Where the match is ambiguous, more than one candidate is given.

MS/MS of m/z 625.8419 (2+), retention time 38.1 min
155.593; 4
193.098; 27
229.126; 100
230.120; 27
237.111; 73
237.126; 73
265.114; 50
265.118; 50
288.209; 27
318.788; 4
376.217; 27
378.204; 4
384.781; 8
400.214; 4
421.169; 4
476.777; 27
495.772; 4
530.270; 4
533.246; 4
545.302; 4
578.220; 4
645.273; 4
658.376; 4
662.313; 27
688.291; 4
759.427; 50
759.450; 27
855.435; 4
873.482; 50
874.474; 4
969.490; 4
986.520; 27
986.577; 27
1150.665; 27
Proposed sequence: TYLNTLQEIR [99%]
Modified residues: none; Molecular formula: C55H91N15O18; Calculated monoisotopic mass: 1249.6667 Da; Matched intensity: 38%; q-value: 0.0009; Order not shown by the fragments: T1-Y2, Q7-E8, I9-R10
Fragment assignments: {"a2": 237.126, "b2": 265.118, "y2": 288.209, "b3": 378.204, "y3-NH3": 400.214, "y4": 545.302, "y5": 658.376, "y6": 759.427, "y7-H2O": 855.435, "y7": 873.482, "y7 iso1": 874.474, "y8": 986.577}

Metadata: Sample: Lolium multiflorum. Italian ryegrass (Lolium multiflorum) was grown for 14 days on normal soil or on a Martian regolith simulant (MMS-1) to study molecular responses. Leaf and root proteomes were profiled in three biological replicates per condition, alongside gene expression, microscopy and soil analyses. Sample conditions: material: root. Digestion enzyme: trypsin. Source instrument: TripleTOF 6600.